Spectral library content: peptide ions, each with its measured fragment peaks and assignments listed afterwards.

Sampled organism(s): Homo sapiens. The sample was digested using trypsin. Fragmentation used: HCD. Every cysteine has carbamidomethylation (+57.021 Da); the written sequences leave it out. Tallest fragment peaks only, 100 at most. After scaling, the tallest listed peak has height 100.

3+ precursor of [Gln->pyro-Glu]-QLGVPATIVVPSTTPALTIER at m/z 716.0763
101.072:2.3% "imm Q"
110.072:5.5%
115.087:2.4%
120.081:11.1%
129.102:68.5%
136.076:5.7%
141.102:12.2%
143.118:2.0%
147.113:1.2%
157.097:5.7%
167.082:2.8%
169.097:21.1%
169.133:2.2%
175.119:14.6% "y1"
183.149:3.4%
185.092:8.1%
185.165:2.6%
187.144:4.6%
191.118:1.2%
197.128:9.0% "a2"
199.108:1.2%
199.180:1.2%
211.144:2.5%
213.159:4.4%
215.139:10.1%
219.113:2.8%
221.293:4.4%
225.123:16.0% "b2"
226.120:3.5%
242.151:1.9%
250.118:4.4%
252.134:31.9% "int PAT-H2O"
254.150:5.4% "a3"
263.139:3.1%
268.129:5.4% "int PST-H2O"
268.166:4.0% "int VPA"
270.145:38.2% "int PAT"
282.145:3.3% "b3"
282.181:2.4% "int PAL"
286.140:2.6% "int PST"
296.198:2.6% "int VVP"
304.162:2.7% "y2"
311.209:2.5%
314.207:9.5% "int TIV"
324.229:2.2%
335.208:2.7%
337.223:6.9%
339.204:3.2%
342.185:5.6%
351.163:1.3%
351.204:2.7%
353.218:56.7% "a4"
355.234:15.4%
365.218:22.3%
369.171:4.5%
381.213:15.4% "b4"
383.228:36.9% "int PATI"
385.244:2.1% "int ATIV"
387.184:2.1% "int PSTT"
400.237:13.9% "y7 2+"
417.245:2.9% "y3"
427.276:1.2%
446.328:5.8%
450.272:1.3% "a5"
454.303:10.2%
464.287:14.7%
478.266:2.1% "b5"
482.297:46.0% "int PATIV"
518.292:8.2% "y4"
542.278:1.2%
549.304:3.5% "b6"
553.373:4.9%
563.356:9.4%
575.316:2.5%
581.366:17.8% "int PATIVV"
593.331:4.3% "y11 2+"
613.387:2.8%
631.378:11.1% "y5"
632.362:5.7%
650.349:1.3% "b7"
668.301:3.2%
670.305:23.8%
688.317:3.1%
702.416:8.7% "y6"
745.422:3.9% "b8-H2O"
782.440:3.1% "y7-NH3"
799.466:67.4% "y7"
856.494:2.0%
900.513:9.4% "y8"
1001.565:8.0% "y9"
1002.552:3.8%
1088.600:10.7% "y10"
1123.601:1.2%
1141.622:4.8%
1149.624:4.1%
1167.630:7.8% "y11-H2O"
1185.646:100.0% "y11"
1284.717:18.6% "y12"
1383.784:10.2% "y13"
1496.863:2.1% "y14"
Match confidence: confident

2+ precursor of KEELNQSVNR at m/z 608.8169
147.113:14.4%
173.092:3.0%
173.128:2.0%
175.119:23.5% "y1"
195.113:2.9%
197.166:2.3%
201.087:2.3%
212.139:2.9%
213.124:7.6%
215.139:1.8%
222.123:2.9%
228.134:2.0% "int LN"
230.150:1.8% "a2"
240.097:2.1%
240.134:33.2% "b2-H2O"
241.118:9.1% "b2-NH3"
251.102:3.0%
258.144:12.8% "b2"
262.139:9.9%
272.135:3.1% "y2-NH3"
272.172:13.1%
289.161:8.7% "y2"
290.169:3.0%
351.168:1.8%
355.069:5.4%
356.197:2.0%
369.176:6.7% "b3-H2O"
370.163:7.8% "b3-NH3"
370.687:2.8%
387.187:11.4% "b3"
388.231:6.2% "y3"
463.706:2.1%
470.241:1.8%
472.281:4.6%
474.180:2.4%
475.263:27.9% "y4"
483.253:2.4%
500.271:10.1% "b4"
507.765:7.9%
508.789:2.1%
543.763:1.9%
544.297:2.0%
545.288:1.8%
548.775:2.0%
552.271:1.8%
559.268:2.1%
569.278:2.2%
579.207:5.5%
582.270:2.4%
586.303:3.2%
587.098:2.5%
587.297:2.3%
587.503:2.2%
590.805:3.4%
591.306:10.8%
591.792:10.0%
595.909:3.2%
596.108:5.7%
596.310:2.9% "b5-H2O"
597.287:8.9% "b5-NH3"
599.816:23.6% "precursor-H2O 2+"
600.306:91.6% "precursor-NH3 2+"
602.918:2.0%
603.323:23.9% "y5"
606.068:3.0%
614.311:2.1% "b5"
630.285:7.3%
686.794:2.1%
687.191:7.2%
697.334:7.2%
700.335:2.7% "y6-NH3"
707.065:2.3%
717.364:65.7% "y6"
719.358:2.5%
725.344:6.9% "b6-NH3"
728.354:2.0%
734.125:2.4%
740.366:2.8%
742.378:2.8% "b6"
802.374:2.2%
813.237:2.2%
817.472:2.7%
830.447:45.0% "y7"
841.419:2.7%
888.510:3.4%
917.462:3.2%
928.471:2.6% "b8"
941.473:3.0% "y8-H2O"
942.480:3.0% "y8-H2O isotope"
959.489:100.0% "y8"
988.351:2.4%
990.452:5.9%
1013.401:2.8%
1042.508:6.4% "b9"
1063.390:2.7%
1070.525:9.2% "y9-H2O"
1088.534:93.1% "y9"
1098.509:6.0%
1099.520:7.9%
1132.354:5.7%
Match confidence: confident